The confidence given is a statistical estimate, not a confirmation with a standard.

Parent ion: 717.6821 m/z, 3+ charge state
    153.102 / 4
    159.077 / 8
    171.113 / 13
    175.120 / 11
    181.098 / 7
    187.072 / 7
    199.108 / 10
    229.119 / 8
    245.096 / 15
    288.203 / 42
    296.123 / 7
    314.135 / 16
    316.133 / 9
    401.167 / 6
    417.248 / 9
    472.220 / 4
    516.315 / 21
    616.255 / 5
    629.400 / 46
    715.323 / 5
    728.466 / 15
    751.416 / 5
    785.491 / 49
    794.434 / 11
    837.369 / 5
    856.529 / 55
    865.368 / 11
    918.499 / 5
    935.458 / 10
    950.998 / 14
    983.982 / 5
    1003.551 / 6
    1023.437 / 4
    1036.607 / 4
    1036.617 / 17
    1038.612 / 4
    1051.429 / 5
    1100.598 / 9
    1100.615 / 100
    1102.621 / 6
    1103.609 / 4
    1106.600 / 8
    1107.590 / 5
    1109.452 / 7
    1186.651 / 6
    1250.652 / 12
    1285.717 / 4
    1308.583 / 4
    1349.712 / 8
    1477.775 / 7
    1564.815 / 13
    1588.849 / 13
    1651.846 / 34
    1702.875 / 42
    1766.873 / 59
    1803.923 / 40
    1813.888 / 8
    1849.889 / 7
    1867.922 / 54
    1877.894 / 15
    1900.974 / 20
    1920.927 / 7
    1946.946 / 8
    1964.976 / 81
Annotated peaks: no ion series assigned
Interpretation: no reliable match
Measured neutral mass: 2150.024 Da

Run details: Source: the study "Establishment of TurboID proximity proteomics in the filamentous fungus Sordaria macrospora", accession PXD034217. In terms of species, the sample is from Sordaria macrospora. Experimental condition: material: mycelium; medium: Sordaria Westergaard's medium with 50 nM biotin and 40 mg/L arginine; time: 4 days growth; treatment: biotin boost 10 µM, 30 min; extract: biotin affinity purification (Strep-Tactin). The peptides come from proteins digested with trypsin. What were the spectra measured on? Q Exactive HF. The peak lists were processed by MaxQuant, which moves fragments of known charge to their 1+ m/z.